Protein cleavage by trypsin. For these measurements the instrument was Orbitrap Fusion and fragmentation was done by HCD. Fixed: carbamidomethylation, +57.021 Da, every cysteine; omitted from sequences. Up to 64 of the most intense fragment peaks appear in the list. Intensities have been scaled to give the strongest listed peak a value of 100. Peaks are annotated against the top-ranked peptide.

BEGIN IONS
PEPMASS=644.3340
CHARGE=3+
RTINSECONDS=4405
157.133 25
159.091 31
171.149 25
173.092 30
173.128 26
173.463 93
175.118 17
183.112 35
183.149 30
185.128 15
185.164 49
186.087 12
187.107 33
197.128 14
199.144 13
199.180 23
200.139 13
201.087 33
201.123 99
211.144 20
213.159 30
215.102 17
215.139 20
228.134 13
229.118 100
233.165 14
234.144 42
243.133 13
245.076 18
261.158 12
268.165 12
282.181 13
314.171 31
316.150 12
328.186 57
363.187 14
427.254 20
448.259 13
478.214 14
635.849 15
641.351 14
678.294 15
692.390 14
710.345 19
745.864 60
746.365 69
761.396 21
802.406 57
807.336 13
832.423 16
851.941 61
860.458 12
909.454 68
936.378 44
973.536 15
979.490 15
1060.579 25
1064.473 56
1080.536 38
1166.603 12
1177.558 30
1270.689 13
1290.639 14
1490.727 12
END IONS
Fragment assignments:
* 234.144 = y2
* 363.187 = y3
* 478.214 = y4
* 678.294 = y6
* 807.336 = y7
* 936.378 = y8
* 1064.473 = y9
* 1177.558 = y10
* 1290.639 = y11
* 710.345 = y12(2+)
* 1490.727 = y13
* 745.864 = y13(2+)
* 802.406 = y14(2+)
* 851.941 = y15(2+)
* 909.454 = y16(2+)
* 229.118 = b2
* 328.186 = b3
* 641.351 = b6
* 173.092 = y3-H2O(2+)
* 201.123 = a2
* 157.133 = int. IA-CO
* 185.128 = int. IA
* 185.164 = int. VI-CO
* 187.107 = int. DV-CO
* 201.087 = int. AE
* 213.159 = int. VI
* 215.102 = int. DV
* 215.139 = int. EL-CO
* 243.133 = int. EL
* 245.076 = int. ED
* 314.171 = int. IAE
* 427.254 = int. IAEL
* 746.365 = y13(2+) iso1
Peptide call: IDVIAELLKEEAEDESK, probability 0.99
Mods: none; Elemental formula: C83H139N19O33; Explained intensity: 65%; Backbone bonds with an ion: 14 of 16; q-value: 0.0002; Observed mass: 1929.980 Da